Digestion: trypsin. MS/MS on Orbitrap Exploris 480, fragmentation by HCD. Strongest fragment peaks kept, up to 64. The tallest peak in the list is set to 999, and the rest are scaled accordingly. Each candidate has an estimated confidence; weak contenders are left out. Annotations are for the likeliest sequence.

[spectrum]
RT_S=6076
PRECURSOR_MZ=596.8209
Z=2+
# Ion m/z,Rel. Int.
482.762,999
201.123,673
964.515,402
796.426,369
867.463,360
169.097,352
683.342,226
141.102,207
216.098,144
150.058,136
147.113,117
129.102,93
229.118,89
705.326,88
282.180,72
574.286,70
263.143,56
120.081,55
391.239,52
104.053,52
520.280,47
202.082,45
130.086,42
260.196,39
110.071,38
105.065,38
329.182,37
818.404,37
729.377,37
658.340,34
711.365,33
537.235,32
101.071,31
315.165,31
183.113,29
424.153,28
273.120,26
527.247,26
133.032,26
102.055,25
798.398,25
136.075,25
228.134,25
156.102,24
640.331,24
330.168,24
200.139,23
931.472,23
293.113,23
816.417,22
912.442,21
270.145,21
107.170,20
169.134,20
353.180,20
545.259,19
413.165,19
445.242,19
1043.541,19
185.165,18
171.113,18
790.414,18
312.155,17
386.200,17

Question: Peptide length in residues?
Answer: It has 10 residues.

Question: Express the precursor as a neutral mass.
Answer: Multiplying (m/z − 1.00728) by 2 gives a neutral mass of 1191.627 Da.

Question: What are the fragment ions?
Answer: 147.113 (y1+ +K), 260.196 (y2+ +L), 391.239 (y3+ +M), 520.280 (y4+ +E), 683.342 (y5+ +Y), 796.426 (y6+ +I), 867.463 (y7+ +A), 964.515 (y8+ +P), 482.762 (y8++), 229.118 (b2+ +DI), 129.102 (y1-H2O+), 130.086 (y1-NH3+), 201.123 (a2+), 141.102 (int. PA-CO), 169.097 (int. PA), 282.180 (int. IPA), 293.113 (int. YE), 424.153 (int. YEM), 445.242 (int. PAIY), 537.235 (int. IYEM), 574.286 (int. PAIYE), 705.326 (int. PAIYEM), 102.055 (E immonium), 104.053 (M immonium), 136.075 (Y immonium)

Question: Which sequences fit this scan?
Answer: DIPAIYEMLK, strong, 90%
Likely co-fragmented peptide: SQLSELASNLM, 2+, precursor 596.80. Ions: 150.058 (y1+), 216.098 (b2+), 263.143 (y2+), 329.182 (b3+), 545.259 (b5+), 658.340 (b6+), 729.377 (b7+), 1043.541 (b10+)